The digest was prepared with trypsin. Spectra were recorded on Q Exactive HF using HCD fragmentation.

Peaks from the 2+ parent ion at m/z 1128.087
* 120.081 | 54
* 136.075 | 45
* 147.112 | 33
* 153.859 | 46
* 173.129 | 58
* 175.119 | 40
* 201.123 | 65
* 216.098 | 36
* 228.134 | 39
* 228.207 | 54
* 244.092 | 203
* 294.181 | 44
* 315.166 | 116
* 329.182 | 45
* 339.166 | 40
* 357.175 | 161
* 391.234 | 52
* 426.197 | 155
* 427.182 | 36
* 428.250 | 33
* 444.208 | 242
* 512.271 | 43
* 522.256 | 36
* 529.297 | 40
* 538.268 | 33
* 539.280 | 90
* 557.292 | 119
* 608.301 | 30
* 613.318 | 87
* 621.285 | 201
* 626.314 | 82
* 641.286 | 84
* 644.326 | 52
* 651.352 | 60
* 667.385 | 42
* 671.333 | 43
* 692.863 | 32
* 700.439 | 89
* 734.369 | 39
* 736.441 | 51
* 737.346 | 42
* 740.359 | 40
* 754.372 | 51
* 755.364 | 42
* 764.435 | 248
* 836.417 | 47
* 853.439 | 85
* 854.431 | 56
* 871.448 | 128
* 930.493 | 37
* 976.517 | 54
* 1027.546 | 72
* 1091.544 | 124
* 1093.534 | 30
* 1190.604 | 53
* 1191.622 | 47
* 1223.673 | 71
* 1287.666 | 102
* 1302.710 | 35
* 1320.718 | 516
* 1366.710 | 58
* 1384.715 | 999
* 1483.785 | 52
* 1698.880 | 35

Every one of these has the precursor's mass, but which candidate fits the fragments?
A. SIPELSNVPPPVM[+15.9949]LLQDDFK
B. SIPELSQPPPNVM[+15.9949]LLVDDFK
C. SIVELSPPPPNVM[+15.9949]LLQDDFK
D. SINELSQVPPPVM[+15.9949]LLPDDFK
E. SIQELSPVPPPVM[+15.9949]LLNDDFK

Choice D (SINELSQVPPPVM[+15.9949]LLPDDFK).

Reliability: 98%
Peak labels:
* 147.112 = y1 +K
* 294.181 = y2 +F
* 621.285 = y5 +PDD
* 734.369 = y6 +L
* 1190.604 = y10
* 1287.666 = y11 +P
* 1384.715 = y12 +P
* 692.863 = y12²⁺
* 1483.785 = y13 +V
* 1698.880 = y15 +SQ
* 201.123 = b2 +SI
* 315.166 = b3 +N
* 444.208 = b4 +E
* 557.292 = b5 +L
* 644.326 = b6 +S
* 871.448 = b8 +QV
* 930.493 = y8-CH4SO
* 1320.718 = y12-CH4SO
* 1366.710 = y12-H2O
* 426.197 = b4-H2O
* 427.182 = b4-NH3
* 539.280 = b5-H2O
* 626.314 = b6-H2O
* 754.372 = b7-H2O
* 755.364 = b7-NH3
* 853.439 = b8-H2O
* 854.431 = b8-NH3
* 173.129 = a2
* 529.297 = a5
* 216.098 = int SQ
* 228.134 = int IN
* 244.092 = int NE
* 329.182 = int LSQ
* 339.166 = int INE-H2O
* 357.175 = int INE
* 391.234 = int VPPP
* 428.250 = int LSQV
* 538.268 = int PPPVM[+15.9949]
* 651.352 = int PPPVM[+15.9949]L
* 667.385 = int PPVM[+15.9949]LL
* 120.081 = imm(F)